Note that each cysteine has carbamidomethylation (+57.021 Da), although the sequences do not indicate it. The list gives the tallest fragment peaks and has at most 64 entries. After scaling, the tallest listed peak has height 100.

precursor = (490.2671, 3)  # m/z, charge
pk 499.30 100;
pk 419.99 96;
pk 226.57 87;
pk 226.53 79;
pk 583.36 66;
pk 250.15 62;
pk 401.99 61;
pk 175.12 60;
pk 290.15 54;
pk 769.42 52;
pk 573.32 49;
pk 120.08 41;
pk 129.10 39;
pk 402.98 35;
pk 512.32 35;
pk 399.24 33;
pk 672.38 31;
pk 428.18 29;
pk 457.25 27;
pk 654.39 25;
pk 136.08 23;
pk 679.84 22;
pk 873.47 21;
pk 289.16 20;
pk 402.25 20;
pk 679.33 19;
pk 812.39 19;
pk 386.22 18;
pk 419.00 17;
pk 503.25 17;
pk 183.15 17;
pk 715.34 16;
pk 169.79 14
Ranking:
1. RLEIAADSNPLNR (99%)
Modifications: none
Calculated monoisotopic mass: 1467.7794 Da
Precursor neutral mass: 1467.779 Da
Explained peaks: 175.12 y1 | 250.15 y4(2+) | 289.16 y2 | 399.24 b3 | 402.25 y3 | 499.30 y4 | 512.32 b4 | 583.36 b5 | 654.39 b6 | 769.42 b7

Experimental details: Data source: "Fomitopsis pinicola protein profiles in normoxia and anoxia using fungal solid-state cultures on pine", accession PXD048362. Material from Fomitopsis pinicola was analysed. Proteolytic enzyme: trypsin. Instrument for these spectra: Orbitrap Exploris 480.